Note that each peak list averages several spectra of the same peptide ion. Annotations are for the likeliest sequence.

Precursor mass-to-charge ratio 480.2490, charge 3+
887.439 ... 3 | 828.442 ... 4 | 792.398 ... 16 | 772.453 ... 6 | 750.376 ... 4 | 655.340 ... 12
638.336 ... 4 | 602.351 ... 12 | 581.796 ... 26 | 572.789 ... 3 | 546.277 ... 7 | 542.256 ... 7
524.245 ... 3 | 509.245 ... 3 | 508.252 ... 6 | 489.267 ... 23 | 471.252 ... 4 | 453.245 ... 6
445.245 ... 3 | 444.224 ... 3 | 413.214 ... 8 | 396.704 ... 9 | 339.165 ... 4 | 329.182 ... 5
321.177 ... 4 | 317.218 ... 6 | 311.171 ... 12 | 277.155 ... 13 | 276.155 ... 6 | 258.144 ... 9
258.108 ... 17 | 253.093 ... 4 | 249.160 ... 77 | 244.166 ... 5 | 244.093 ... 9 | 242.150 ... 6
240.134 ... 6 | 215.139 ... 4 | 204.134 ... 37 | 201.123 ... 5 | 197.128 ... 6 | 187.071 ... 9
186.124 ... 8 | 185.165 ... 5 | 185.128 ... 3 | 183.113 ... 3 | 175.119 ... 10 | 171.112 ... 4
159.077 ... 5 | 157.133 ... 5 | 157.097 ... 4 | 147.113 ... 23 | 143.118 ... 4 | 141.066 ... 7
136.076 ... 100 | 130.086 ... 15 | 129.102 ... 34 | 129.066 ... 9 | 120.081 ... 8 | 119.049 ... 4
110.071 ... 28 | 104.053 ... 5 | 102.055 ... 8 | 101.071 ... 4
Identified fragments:
y1 +K	147.11
y2 +E	276.16
y3 +H	413.21
y4 +E	542.26
y5 +I	655.34
y6 +H	792.40
y6²⁺	396.70
y7²⁺ +I	453.25
y9²⁺ +GE	546.28
y10²⁺ +A	581.80
y11²⁺ +I	638.34
b2 +YI	277.16
y1-H2O	129.10
y1-NH3	130.09
y2-H2O	258.14
y4-H2O	524.25
y10-H2O²⁺	572.79
a2	249.16
int(AG-CO)	101.07
int(AG)	129.07
int(IA-CO)	157.13
int(GE-CO)	159.08
int(IA)	185.13
int(GE)	187.07
int(IAG)	242.15
int(AGE)	258.11
E immonium	102.06
H immonium	110.07
Y immonium	136.08
Assignment: YIAGEIHIEHEK (very high)
Mods: none; Molecular formula: C65H99N17O20; Monoisotopic mass: 1437.7252 Da; Bonds covered: 10 of 11; Protein match: Lipopolysaccharide 1,6-galactosyltransferase (waaB, P27127); Organism: Escherichia coli

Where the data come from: The sample was taken from Escherichia coli. Frag. method: HCD.